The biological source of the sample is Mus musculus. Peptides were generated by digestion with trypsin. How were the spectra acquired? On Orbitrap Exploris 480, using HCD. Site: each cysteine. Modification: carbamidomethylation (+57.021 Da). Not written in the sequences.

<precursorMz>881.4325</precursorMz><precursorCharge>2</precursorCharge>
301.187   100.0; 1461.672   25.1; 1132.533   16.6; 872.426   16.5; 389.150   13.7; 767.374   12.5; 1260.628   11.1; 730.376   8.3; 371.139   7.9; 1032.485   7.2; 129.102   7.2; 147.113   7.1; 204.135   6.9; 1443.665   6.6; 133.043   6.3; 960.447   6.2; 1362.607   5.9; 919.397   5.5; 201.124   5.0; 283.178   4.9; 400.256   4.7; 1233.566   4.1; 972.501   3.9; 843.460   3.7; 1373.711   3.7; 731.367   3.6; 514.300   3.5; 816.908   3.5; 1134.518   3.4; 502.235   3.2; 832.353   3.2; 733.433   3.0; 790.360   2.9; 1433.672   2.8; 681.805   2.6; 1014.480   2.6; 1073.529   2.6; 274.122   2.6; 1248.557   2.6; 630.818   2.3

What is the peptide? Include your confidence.
EVCLKCEISENVPGK
Match confidence: high, 99%

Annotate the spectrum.
147.113 = y1+ | 204.135 = y2+ | 301.187 = y3+ | 400.256 = y4+ | 514.300 = y5+ | 730.376 = y7+ | 843.460 = y8+ | 972.501 = y9+ | 1132.533 = y10+ | 1260.628 = y11+ | 630.818 = y11++ | 1373.711 = y12+ | 767.374 = y13++ | 816.908 = y14++ | 389.150 = b3+ | 502.235 = b4+ | 790.360 = b6+ | 919.397 = b7+ | 1032.485 = b8+ | 1248.557 = b10+ | 1362.607 = b11+ | 681.805 = b11++ | 1461.672 = b12+ | 129.102 = y1-H2O+ | 283.178 = y3-H2O+ | 371.139 = b3-H2O+ | 1014.480 = b8-H2O+ | 1443.665 = b12-H2O+ | 201.124 = a2+ | 1433.672 = a12+ | 872.426 = precursor-H2O++ | 274.122 = internal-CL | 133.043 = Imm-C(cam)

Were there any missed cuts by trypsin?
The count is 1, after K5.

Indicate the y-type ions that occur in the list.
y1, y2, y3, y4, y5, y7, y8, y9, y10, y11, y12, y13 and y14.